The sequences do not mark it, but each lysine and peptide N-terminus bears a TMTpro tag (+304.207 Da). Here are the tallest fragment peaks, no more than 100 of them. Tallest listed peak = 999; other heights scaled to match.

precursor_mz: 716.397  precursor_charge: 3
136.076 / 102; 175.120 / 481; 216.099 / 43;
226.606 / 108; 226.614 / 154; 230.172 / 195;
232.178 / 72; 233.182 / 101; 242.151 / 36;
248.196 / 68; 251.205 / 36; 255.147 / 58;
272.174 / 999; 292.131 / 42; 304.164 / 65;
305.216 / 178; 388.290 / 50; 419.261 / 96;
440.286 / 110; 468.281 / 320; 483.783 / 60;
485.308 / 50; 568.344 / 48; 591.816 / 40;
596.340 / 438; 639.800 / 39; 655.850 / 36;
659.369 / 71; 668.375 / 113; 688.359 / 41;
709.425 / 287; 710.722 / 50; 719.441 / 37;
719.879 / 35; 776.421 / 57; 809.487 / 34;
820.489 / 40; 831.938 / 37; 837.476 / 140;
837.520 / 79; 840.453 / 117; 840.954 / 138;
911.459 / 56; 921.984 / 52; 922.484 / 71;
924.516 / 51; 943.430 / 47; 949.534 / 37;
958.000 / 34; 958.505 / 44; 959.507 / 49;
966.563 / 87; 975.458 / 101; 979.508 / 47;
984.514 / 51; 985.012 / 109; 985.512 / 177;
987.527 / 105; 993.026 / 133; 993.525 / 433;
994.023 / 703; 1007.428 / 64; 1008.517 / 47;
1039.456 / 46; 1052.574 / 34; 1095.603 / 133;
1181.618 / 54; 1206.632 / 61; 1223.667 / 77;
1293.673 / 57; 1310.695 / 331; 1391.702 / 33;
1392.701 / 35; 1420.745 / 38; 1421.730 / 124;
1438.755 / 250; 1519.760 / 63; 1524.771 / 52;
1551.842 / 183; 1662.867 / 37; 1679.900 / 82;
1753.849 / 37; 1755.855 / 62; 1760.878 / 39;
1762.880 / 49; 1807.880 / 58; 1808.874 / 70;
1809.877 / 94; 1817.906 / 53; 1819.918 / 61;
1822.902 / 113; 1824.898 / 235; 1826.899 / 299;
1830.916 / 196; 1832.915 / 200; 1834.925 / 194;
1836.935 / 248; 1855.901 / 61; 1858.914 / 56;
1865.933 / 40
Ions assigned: {"y1": 175.120, "y2": 304.164, "y4": 837.520, "y4^2+": 419.261, "y5": 966.563, "y5^2+": 483.783, "y6": 1095.603, "y7": 1223.667, "y8": 1310.695, "y8^2+": 655.850, "y9": 1438.755, "y9^2+": 719.879, "y10": 1551.842, "y10^2+": 776.421, "y11": 1679.900, "y11^2+": 840.453, "b1": 468.281, "b2": 596.340, "b3": 709.425, "b5": 924.516, "b6": 1052.574, "b7": 1181.618, "y3-17": 719.441, "y4-17": 820.489, "y5-17": 949.534, "y7-17": 1206.632, "y8-17": 1293.673, "y9-18": 1420.745, "y9-17": 1421.730, "y11-17": 1662.867, "y11-17^2+": 831.938, "a1": 440.286, "a2": 568.344, "parent-17^3+": 710.722, "imm(Y)": 136.076, "tag ion": 305.216, "y11^2+ isotope": 840.954}
Candidate: YQLQSQEETKER [99%]
Mods: only the fixed ones; Elemental formula: C80[13C]14H153N21[15N]4O31; Theoretical neutral mass: 2146.1515 Da; Share of listed intensity explained: 38%; Bond coverage: 10 of 11; From protein: Neuron navigator 1 (Nav1, Q8CH77); Position in protein: 948-959; Protein's organism: Mus musculus; Observed mass: 2146.169 Da

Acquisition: This sample is of Mus musculus origin. The sample: run type: fraction series; material: neocortex; fraction: basic pH fraction 64. Enzyme: trypsin. The mass spectrometer used was Orbitrap Exploris 480, with HCD as the fragmentation method.